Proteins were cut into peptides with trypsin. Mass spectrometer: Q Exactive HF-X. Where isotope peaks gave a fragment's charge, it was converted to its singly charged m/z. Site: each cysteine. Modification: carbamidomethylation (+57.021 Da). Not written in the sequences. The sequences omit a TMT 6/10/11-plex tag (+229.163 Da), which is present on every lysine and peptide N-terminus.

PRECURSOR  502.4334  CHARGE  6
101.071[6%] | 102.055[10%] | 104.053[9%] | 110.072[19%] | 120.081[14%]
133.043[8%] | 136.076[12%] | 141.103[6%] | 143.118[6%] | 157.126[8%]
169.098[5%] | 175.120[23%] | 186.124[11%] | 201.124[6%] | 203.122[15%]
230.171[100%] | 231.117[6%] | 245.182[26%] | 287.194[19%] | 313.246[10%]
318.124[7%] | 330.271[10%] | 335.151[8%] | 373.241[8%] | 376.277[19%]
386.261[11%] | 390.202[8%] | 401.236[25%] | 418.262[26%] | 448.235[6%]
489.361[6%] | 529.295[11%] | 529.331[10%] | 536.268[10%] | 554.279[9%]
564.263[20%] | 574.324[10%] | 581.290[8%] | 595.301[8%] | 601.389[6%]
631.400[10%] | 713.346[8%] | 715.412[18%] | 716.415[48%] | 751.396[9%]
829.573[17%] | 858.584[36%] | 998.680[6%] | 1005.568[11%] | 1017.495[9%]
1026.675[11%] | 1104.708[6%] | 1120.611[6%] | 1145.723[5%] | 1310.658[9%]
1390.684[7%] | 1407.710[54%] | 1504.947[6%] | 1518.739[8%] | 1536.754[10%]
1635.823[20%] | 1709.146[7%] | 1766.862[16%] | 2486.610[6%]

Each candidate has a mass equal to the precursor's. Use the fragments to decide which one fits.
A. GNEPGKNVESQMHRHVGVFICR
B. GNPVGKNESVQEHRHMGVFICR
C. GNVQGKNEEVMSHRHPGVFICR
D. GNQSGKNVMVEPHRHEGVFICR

Answer: D
b and y ion matches: 7 for A, 7 for B, 7 for C and 14 for D.

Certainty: confident
Matched peaks:
230.171,cleaved tag
1407.710,y11
401.236,b2
175.120,y1
1635.823,y13
287.194,b1
110.072,imm H
1766.862,y14
120.081,imm F
529.295,b3
102.055,imm E
529.331,internal GKN
1536.754,y12
1310.658,y10
1017.495,y8
104.053,imm M
751.396,y6
1518.739,y12-18
595.301,y4
335.151,y2
373.241,a2
133.043,imm C(cam)
318.124,y2-17
1390.684,y11-17
448.235,y3
101.071,imm Q